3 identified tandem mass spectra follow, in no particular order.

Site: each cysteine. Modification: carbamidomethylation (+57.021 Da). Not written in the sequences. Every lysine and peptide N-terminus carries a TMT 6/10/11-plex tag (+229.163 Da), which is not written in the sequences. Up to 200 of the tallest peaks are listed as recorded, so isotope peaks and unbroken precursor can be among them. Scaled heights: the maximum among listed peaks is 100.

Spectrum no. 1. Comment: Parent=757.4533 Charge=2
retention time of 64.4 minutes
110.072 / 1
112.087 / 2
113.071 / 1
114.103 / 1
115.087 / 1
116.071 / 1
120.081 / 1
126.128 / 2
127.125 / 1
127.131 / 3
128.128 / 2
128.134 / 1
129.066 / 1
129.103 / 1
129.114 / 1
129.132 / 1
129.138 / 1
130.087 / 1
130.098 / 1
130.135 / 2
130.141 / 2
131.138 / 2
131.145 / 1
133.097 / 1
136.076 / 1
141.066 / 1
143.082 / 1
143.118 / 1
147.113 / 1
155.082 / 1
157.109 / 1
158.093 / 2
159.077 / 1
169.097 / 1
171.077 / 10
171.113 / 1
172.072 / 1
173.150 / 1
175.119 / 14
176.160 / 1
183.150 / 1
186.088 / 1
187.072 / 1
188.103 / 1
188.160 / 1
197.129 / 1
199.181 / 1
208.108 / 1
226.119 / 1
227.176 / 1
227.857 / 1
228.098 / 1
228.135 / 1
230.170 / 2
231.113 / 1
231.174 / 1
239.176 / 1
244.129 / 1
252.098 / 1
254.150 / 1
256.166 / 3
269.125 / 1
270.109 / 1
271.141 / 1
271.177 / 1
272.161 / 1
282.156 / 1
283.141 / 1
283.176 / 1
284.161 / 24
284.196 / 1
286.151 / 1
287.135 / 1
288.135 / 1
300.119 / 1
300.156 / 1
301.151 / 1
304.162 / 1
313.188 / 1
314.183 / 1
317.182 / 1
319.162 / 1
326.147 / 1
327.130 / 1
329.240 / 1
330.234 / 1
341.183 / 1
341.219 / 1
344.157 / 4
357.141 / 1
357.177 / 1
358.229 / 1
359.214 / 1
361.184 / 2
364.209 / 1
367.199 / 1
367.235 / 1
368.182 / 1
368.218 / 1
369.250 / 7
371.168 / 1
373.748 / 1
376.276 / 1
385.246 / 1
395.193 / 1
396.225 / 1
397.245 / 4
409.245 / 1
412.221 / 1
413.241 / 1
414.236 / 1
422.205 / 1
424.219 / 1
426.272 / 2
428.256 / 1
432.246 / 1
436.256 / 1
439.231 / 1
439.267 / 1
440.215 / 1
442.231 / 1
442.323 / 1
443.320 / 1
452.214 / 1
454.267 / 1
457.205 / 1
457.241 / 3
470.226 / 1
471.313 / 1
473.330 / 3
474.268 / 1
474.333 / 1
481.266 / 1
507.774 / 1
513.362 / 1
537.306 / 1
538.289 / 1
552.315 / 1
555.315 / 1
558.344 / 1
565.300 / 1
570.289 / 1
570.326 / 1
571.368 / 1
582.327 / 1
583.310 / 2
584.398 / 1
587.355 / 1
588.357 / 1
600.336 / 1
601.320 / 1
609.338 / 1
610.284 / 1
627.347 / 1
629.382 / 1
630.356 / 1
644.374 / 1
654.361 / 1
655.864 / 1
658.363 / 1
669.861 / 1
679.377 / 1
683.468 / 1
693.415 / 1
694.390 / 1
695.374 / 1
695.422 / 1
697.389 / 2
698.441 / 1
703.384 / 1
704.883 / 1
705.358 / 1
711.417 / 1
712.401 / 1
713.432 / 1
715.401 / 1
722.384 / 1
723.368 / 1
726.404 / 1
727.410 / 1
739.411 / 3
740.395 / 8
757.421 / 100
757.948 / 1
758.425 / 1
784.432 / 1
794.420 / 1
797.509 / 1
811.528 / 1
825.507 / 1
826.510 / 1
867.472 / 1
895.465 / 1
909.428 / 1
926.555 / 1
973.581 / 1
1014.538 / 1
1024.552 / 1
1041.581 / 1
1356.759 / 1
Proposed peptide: QILNIDDPK
ID confidence: 90%
Peak assignments:
457.241  y6-NH3++
473.330  y2
127.131  reporter
130.141  reporter
130.135  reporter
128.128  reporter
230.170  tag ion
131.138  reporter
126.128  reporter
131.145  reporter
129.138  reporter
358.229  b1
1041.581  b7
129.132  reporter
128.134  reporter
471.313  b2
127.125  reporter
376.276  y1
570.326  y8-NH3++
698.441  b4
584.398  b3
330.234  a1
926.555  b6
443.320  a2
1024.552  b7-NH3
474.333  y2 iso1
231.174  tag ion iso1
703.384  y4
811.528  b5

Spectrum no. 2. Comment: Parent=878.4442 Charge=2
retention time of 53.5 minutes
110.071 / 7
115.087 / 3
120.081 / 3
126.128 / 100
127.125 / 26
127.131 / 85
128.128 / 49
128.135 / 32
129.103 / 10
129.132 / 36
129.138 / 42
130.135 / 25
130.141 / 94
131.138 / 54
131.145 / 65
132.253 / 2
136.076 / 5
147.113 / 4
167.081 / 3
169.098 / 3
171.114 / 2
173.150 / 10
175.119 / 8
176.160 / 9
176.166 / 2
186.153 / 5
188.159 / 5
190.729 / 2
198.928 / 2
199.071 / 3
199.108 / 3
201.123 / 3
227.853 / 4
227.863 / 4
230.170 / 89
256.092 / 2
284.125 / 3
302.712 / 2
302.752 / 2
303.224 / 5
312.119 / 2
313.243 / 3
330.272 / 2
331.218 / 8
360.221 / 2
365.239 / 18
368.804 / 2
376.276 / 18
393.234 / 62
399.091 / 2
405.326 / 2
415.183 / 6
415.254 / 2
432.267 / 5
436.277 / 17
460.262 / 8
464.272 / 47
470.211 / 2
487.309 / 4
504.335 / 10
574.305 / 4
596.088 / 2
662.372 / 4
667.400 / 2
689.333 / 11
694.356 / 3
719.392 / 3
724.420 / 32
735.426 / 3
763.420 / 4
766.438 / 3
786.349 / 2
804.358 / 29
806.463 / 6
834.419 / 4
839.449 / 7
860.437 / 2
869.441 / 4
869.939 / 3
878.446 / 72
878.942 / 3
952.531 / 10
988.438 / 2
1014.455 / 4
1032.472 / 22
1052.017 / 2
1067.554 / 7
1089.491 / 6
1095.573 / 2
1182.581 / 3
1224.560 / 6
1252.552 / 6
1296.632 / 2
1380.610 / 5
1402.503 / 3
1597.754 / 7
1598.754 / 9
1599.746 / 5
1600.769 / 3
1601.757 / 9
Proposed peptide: TENDDIDGYQK
ID confidence: 99%
Peak assignments:
126.128  reporter
130.141  reporter
230.170  tag ion
127.131  reporter
878.446  prec++
131.145  reporter
131.138  reporter
128.128  reporter
129.138  reporter
129.132  reporter
128.135  reporter
724.420  y4
804.358  b5
127.125  reporter
130.135  reporter
1032.472  b7
376.276  y1
689.333  b4
504.335  y2
952.531  y6
460.262  b2
331.218  b1
839.449  y5
1067.554  y7
1224.560  a9
1089.491  b8
1252.552  b9
136.076  imm. Y
1380.610  b10
303.224  a1
432.267  a2
869.441  prec-H2O++
487.309  y2-NH3
574.305  b3
1014.455  b7-H2O
1182.581  y8
869.939  prec-H2O++ iso1
878.942  prec++ iso1
786.349  b5-H2O
1296.632  y9
667.400  y3

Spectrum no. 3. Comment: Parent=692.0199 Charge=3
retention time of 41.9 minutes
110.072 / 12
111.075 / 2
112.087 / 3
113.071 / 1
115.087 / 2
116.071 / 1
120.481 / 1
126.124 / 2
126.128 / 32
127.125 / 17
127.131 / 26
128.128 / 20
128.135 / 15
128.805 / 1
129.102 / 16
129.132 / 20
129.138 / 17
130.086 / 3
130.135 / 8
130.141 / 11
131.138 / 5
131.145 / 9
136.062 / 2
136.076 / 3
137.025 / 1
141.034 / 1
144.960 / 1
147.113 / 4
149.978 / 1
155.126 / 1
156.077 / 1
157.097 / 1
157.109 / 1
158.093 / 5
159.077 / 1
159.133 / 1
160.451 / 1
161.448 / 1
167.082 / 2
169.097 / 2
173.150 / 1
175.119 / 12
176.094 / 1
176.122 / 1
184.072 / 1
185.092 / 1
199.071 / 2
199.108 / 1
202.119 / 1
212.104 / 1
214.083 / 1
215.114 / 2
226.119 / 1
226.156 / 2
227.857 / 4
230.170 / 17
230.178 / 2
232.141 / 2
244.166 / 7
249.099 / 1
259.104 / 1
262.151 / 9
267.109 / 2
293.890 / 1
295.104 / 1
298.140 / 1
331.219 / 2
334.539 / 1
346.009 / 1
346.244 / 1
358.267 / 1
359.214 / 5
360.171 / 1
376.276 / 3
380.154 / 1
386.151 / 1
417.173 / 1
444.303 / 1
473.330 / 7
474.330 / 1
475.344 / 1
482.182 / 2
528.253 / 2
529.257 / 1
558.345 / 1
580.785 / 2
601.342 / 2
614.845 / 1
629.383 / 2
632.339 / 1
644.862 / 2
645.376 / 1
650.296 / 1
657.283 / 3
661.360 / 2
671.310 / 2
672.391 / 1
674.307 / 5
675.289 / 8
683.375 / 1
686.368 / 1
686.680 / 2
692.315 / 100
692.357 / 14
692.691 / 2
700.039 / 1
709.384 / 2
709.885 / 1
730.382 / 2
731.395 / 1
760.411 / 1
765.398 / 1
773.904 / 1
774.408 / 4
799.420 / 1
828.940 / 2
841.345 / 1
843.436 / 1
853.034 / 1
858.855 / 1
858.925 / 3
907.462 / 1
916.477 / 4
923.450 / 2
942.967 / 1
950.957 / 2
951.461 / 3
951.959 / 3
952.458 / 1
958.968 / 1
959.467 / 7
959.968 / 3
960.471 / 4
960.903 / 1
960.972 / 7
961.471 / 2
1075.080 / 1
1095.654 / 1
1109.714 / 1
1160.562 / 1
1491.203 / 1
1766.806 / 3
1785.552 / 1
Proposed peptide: EIEENSKEEHESR
ID confidence: 99%
Peak assignments:
126.128  reporter
127.131  reporter
129.132  reporter
128.128  reporter
129.138  reporter
230.170  tag ion
127.125  reporter
128.135  reporter
175.119  y1
110.072  imm. H
130.141  reporter
131.145  reporter
262.151  y2
130.135  reporter
359.214  b1
158.093  y1-NH3
131.138  reporter
112.087  imm. R-NH3
601.342  b3
644.862  b7++
709.384  b8++
331.219  a1
730.382  b4
126.124  reporter
528.253  y4
111.075  imm. H iso1
773.904  b9++
444.303  a2
157.109  y1-H2O
765.398  b9-NH3++
176.122  y1 iso1
709.885  b8++ iso1

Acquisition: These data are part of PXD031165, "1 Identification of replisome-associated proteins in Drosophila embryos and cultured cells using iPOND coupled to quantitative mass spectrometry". Taxonomy: Drosophila melanogaster. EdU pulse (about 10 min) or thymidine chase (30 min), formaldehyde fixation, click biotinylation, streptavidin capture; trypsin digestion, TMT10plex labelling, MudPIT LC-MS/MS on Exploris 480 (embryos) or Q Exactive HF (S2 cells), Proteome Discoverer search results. Recorded for this sample: extract: iPOND streptavidin pull-down of EdU-labelled nascent chromatin; multiplexed conditions: EdU pulse and thymidine chase replicates. Proteolytic enzyme: trypsin. Fragmentation used: HCD.